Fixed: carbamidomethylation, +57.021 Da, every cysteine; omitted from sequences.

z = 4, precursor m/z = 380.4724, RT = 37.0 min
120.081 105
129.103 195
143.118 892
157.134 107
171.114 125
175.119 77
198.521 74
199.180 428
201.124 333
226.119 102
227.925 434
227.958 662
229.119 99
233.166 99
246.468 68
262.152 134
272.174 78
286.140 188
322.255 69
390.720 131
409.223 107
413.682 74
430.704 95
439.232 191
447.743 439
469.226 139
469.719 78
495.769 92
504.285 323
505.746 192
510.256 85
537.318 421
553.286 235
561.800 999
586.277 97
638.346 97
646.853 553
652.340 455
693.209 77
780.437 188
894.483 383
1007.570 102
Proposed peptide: IIGIDINKDKFSR (confidence 0.99)
Formula: C68H115N19O20 | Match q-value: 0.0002 | Measured neutral mass: 1517.860 Da | Order not shown by the fragments: G3-I4
Annotated peaks: 175.119 y1 +R, 262.152 y2 +S, 409.223 y3 +F, 537.318 y4 +K, 652.340 y5 +D, 780.437 y6 +K, 390.720 y6 2+, 894.483 y7 +N, 447.743 y7 2+, 1007.570 y8 +I, 504.285 y8 2+, 561.800 y9 2+ +D, 646.853 y11 2+ +GI, 439.232 y7-NH3 2+, 495.769 y8-NH3 2+, 553.286 y9-NH3 2+, 638.346 y11-NH3 2+, 199.180 a2, 143.118 internal-IG-CO, 171.114 internal-IG, 201.124 internal-ID-CO, 229.119 internal-ID, 286.140 internal-GID, 120.081 imm. F

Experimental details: Species listed for the study: Mus musculus and Heterocephalus glaber. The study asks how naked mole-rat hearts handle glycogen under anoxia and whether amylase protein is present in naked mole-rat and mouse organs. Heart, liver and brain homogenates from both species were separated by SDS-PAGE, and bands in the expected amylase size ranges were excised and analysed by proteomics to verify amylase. The sample: extract: in-gel tryptic digest. Proteins were proteolysed with trypsin. Acquired on Orbitrap Exploris 480 with HCD.